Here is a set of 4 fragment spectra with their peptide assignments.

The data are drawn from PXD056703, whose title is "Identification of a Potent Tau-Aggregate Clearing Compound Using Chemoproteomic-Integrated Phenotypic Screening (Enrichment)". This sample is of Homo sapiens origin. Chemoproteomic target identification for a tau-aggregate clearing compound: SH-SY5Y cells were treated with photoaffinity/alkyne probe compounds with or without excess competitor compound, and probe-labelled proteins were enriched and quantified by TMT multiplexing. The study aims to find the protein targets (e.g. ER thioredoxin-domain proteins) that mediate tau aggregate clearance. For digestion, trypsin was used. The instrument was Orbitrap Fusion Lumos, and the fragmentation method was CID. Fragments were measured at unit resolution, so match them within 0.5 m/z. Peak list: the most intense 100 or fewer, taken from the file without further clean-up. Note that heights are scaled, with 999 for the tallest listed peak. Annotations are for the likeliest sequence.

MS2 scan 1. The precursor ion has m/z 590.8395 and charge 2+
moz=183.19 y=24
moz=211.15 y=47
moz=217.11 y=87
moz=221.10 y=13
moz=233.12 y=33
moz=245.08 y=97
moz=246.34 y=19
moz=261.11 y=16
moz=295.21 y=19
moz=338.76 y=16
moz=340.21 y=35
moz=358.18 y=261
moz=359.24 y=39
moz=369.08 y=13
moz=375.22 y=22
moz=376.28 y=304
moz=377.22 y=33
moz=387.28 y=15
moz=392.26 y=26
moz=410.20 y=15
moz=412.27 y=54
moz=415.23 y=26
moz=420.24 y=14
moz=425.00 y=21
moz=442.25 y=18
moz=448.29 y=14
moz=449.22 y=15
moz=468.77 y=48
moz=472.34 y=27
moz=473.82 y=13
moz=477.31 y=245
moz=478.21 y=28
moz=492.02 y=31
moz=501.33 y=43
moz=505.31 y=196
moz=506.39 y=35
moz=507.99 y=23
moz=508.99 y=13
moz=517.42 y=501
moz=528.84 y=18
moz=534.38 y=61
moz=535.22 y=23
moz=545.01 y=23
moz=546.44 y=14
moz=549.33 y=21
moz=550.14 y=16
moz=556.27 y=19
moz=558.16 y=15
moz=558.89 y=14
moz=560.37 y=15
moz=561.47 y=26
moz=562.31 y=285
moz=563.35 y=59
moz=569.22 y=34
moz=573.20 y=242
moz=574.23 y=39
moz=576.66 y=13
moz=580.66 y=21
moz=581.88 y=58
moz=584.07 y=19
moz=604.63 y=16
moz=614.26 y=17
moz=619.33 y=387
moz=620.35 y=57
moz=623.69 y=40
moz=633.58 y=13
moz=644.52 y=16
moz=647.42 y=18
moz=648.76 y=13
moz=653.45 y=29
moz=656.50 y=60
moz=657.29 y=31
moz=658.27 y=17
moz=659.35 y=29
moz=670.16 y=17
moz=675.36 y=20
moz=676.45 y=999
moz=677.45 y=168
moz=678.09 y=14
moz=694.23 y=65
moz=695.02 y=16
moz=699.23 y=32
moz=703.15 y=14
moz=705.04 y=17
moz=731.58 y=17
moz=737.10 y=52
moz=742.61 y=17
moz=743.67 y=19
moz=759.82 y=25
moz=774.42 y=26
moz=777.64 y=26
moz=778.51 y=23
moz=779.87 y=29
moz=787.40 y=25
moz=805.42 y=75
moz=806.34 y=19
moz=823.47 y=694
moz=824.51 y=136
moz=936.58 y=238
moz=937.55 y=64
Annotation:
* 217.11 = a_2
* 245.08 = b_2
* 340.21 = b_3-H2O
* 358.18 = b_3
* 376.28 = y_1
* 377.22 = y_1 M+1
* 412.27 = y_5^2+
* 468.77 = y_6^2+
* 477.31 = a_4
* 505.31 = b_4
* 506.39 = b_4 M+1
* 517.42 = y_7^2+
* 562.31 = b_5 or y_2
* 581.88 = prec-H2O^2+
* 619.33 = b_6 or y_3
* 659.35 = y_4-NH3
* 676.45 = y_4
* 677.45 = y_4 M+1
* 787.40 = b_7-H2O
* 805.42 = b_7
* 806.34 = b_7 M+1
* 823.47 = y_5
* 824.51 = y_5 M+1
* 936.58 = y_6
* 937.55 = y_6 M+1
Assignment: FPLFGGWK(tmt) - 99%

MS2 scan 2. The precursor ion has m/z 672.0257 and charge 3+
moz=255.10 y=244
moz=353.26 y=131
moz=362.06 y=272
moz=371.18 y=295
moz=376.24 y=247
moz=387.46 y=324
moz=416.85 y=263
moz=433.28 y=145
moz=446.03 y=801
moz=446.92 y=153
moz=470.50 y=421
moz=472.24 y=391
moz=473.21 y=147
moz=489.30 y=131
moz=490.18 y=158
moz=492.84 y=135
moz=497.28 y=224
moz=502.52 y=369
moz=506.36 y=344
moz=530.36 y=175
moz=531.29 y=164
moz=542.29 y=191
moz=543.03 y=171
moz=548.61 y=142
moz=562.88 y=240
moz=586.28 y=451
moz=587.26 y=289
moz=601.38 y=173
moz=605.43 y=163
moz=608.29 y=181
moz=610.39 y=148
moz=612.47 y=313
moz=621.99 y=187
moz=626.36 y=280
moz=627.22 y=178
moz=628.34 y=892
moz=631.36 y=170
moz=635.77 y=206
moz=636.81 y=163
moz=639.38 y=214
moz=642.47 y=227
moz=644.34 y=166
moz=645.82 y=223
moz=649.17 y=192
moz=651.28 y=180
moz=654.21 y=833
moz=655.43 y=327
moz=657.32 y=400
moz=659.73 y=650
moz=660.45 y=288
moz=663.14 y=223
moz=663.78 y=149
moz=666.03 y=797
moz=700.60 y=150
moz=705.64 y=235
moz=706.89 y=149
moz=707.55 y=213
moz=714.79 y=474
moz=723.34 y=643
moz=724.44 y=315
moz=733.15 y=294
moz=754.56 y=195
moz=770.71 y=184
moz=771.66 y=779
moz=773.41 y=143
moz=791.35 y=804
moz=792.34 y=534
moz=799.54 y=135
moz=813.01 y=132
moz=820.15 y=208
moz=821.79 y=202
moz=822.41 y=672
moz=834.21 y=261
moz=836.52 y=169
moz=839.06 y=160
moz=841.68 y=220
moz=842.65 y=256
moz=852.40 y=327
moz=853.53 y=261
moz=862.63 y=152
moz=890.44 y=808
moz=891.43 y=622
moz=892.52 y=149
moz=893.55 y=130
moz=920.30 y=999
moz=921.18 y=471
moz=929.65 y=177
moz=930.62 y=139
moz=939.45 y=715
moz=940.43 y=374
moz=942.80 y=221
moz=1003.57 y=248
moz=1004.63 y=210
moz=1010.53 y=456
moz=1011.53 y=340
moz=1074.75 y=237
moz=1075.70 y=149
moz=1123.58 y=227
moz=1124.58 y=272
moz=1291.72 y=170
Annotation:
* 371.18 = y_3
* 470.50 = y_8^2+
* 472.24 = y_4
* 473.21 = y_4 M+1
* 586.28 = y_5
* 644.34 = b_4
* 645.82 = b_10^2+
* 666.03 = prec-H2O^3+
* 714.79 = b_11^2+
* 723.34 = y_6
* 724.44 = y_6 M+1
* 771.66 = b_12^2+
* 773.41 = b_5-H2O
* 791.35 = b_5
* 792.34 = b_5 M+1
* 813.01 = b_13-H2O^2+
* 822.41 = b_13^2+
* 852.40 = y_7
* 890.44 = b_6
* 920.30 = b_15^2+
* 939.45 = y_8
* 940.43 = y_8 M+1
* 1003.57 = b_7
* 1010.53 = y_9
* 1011.53 = y_9 M+1
* 1123.58 = y_10
Assignment: (tmt)-TPESFVLASEHNTPVR picked at isotope +1 - 98%

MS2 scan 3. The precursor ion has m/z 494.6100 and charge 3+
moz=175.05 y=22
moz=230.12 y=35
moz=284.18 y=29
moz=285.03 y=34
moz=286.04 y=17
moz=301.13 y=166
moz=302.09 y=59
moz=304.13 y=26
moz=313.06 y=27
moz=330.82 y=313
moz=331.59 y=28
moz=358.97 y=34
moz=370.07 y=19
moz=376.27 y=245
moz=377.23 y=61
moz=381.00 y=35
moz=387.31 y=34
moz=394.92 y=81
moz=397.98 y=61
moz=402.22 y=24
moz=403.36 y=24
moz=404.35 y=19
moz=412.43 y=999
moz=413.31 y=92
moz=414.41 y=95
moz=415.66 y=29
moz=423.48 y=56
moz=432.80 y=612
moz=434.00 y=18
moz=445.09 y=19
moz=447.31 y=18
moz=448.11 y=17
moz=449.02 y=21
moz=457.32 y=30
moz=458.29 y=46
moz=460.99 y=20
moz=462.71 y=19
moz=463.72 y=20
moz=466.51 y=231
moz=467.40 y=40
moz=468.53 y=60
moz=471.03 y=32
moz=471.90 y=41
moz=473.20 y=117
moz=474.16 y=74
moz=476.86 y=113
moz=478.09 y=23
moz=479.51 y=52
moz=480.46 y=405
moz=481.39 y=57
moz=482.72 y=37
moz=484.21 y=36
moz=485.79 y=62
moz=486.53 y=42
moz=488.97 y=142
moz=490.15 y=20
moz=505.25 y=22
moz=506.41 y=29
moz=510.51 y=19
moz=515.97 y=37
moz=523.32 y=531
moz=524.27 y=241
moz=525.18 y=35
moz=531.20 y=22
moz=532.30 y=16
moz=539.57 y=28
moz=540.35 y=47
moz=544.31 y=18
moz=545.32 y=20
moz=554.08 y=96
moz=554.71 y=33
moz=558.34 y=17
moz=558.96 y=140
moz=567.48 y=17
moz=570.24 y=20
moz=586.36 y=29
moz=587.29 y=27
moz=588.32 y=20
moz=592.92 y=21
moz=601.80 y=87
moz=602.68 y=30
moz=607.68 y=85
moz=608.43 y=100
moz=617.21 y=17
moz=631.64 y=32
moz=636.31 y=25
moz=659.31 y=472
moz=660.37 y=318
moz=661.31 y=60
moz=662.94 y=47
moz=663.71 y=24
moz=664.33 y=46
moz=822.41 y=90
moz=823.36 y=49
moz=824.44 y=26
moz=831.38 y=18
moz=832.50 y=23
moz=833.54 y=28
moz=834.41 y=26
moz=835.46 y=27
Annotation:
* 376.27 = y_1
* 377.23 = y_1 M+1
* 412.43 = y_4^2+
* 432.80 = y_6^3+
* 480.46 = b_6^2+
* 488.97 = prec-H2O^3+
* 523.32 = y_2
* 524.27 = y_2 M+1
* 554.08 = b_7^2+
* 659.31 = b_4
* 660.37 = y_3
* 661.31 = y_3 M+1
* 822.41 = b_5
Assignment: ADK(tmt)DYHFK(tmt) - 95%

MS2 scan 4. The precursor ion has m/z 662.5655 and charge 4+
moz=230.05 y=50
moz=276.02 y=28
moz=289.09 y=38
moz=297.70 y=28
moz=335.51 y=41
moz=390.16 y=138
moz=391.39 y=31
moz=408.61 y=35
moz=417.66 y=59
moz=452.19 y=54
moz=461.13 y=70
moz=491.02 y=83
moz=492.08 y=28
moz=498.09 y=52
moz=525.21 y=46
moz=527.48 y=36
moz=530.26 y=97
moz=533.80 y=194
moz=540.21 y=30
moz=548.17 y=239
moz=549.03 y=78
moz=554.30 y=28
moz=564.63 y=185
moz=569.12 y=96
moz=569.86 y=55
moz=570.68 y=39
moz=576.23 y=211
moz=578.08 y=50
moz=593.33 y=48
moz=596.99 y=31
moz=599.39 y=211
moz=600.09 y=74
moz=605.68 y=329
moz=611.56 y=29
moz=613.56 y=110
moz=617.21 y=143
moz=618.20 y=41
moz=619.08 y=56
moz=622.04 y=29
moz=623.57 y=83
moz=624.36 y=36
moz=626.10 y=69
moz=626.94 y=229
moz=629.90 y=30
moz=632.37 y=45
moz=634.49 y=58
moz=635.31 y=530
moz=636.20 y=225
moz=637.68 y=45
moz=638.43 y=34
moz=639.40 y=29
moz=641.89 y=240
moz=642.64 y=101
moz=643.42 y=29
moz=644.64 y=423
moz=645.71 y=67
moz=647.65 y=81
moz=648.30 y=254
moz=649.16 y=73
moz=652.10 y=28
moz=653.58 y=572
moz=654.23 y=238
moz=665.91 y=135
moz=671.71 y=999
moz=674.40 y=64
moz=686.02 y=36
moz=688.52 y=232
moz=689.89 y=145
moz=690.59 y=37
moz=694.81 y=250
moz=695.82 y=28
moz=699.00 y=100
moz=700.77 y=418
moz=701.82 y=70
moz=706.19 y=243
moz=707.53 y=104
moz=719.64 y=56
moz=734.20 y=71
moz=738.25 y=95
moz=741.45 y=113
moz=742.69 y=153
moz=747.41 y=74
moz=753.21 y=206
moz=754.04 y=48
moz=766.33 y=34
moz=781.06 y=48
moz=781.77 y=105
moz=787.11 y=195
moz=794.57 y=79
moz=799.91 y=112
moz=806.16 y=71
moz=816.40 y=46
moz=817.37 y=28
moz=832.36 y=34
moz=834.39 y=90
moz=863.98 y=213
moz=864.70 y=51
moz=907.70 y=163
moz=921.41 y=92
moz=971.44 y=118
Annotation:
* 289.09 = y_3
* 390.16 = y_4
* 491.02 = y_5
* 492.08 = y_5 M+1
* 530.26 = y_6-H2O
* 533.80 = b_13^3+
* 548.17 = y_6
* 549.03 = y_6 M+1
* 576.23 = b_3-H2O or b_14^3+
* 605.68 = b_15^3+
* 617.21 = y_7-H2O or y_13-H2O^2+
* 635.31 = y_7
* 636.20 = y_7 M+1
* 671.71 = b_17^3+
* 700.77 = b_18^3+
* 706.19 = y_8
* 707.53 = b_4
* 742.69 = b_12^2+
* 787.11 = b_21^3+
* 799.91 = b_13^2+
* 834.39 = y_9
* 863.98 = b_14^2+
* 907.70 = b_15^2+
* 921.41 = y_10
Assignment: VK(tmt)HLDGEEDGSSDQSQASGTTGGR - 99%